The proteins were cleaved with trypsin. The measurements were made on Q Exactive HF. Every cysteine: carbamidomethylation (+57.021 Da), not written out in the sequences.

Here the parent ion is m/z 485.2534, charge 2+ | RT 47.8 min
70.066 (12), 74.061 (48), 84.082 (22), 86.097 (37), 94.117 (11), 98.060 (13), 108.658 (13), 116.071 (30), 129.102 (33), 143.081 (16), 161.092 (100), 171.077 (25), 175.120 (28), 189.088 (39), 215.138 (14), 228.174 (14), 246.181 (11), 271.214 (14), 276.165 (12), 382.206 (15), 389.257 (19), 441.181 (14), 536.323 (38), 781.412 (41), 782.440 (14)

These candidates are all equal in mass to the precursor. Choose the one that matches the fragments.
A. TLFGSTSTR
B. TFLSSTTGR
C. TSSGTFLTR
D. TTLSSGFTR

C: TSSGTFLTR. Matches (b and y ions) = 3 for A, 1 for B, 6 for C and 2 for D.

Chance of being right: 99%
Fragment annotation: 175.120 (y1) | 276.165 (y2) | 389.257 (y3) | 536.323 (y4) | 781.412 (y7) | 189.088 (b2) | 382.206 (y7-H2O 2+) | 171.077 (b2-H2O) | 74.061 (a1) | 161.092 (a2) | 215.138 (internal LT) | 86.097 (Imm-L/I)